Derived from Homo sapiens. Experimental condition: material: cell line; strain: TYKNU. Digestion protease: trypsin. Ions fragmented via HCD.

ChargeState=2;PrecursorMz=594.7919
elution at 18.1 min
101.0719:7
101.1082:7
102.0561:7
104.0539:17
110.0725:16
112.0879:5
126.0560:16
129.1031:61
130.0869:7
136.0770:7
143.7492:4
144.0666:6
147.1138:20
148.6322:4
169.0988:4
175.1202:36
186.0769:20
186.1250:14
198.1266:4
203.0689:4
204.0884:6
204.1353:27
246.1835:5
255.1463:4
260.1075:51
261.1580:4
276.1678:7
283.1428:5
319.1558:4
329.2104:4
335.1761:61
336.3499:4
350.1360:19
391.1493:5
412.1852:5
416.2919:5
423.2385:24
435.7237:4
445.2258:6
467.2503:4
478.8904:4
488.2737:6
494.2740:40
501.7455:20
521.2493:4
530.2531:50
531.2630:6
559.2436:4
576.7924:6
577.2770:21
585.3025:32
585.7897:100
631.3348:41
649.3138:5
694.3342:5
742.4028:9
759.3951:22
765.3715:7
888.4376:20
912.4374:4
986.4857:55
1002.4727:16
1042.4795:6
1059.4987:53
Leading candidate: KGNEQHAFTR with an M+1 precursor (confidence 0.90)
Molecular formula: C50H78N18O16
Calculated monoisotopic mass: 1186.5843 Da
Share of listed intensity explained: 53%
Bond coverage: 9 of 9
Neutral mass: 1187.569 Da (M+1 peak)
Ion assignments:
101.0719:7 immonium Q
101.1082:7 a1
102.0561:7 immonium E
104.0539:17 n/a
110.0725:16 immonium H
112.0879:5 immonium R-NH3
126.0560:16 n/a
129.1031:61 n/a
130.0869:7 n/a
136.0770:7 n/a
143.7492:4 n/a
144.0666:6 n/a
147.1138:20 n/a
148.6322:4 n/a
169.0988:4 b2-NH3
175.1202:36 y1
186.0769:20 n/a
186.1250:14 b2
198.1266:4 n/a
203.0689:4 n/a
204.0884:6 n/a
204.1353:27 n/a
246.1835:5 n/a
255.1463:4 n/a
260.1075:51 n/a
261.1580:4 n/a
276.1678:7 y2
283.1428:5 b3-NH3
319.1558:4 n/a
329.2104:4 n/a
335.1761:61 n/a
336.3499:4 n/a
350.1360:19 n/a
391.1493:5 n/a
412.1852:5 b4-NH3
416.2919:5 n/a
423.2385:24 y3
435.7237:4 y7-H2O^2
445.2258:6 n/a
467.2503:4 n/a
478.8904:4 n/a
488.2737:6 n/a
494.2740:40 y4
501.7455:20 y8^2
521.2493:4 y9-H2O^2
530.2531:50 y9^2
531.2630:6 n/a
559.2436:4 n/a
576.7924:6 n/a
577.2770:21 n/a
585.3025:32 precursor-H2O^2
585.7897:100 precursor-NH3^2
631.3348:41 y5
649.3138:5 n/a
694.3342:5 b6
742.4028:9 n/a
759.3951:22 y6
765.3715:7 b7
888.4376:20 y7
912.4374:4 b8
986.4857:55 n/a
1002.4727:16 y8
1042.4795:6 y9-NH3
1059.4987:53 y9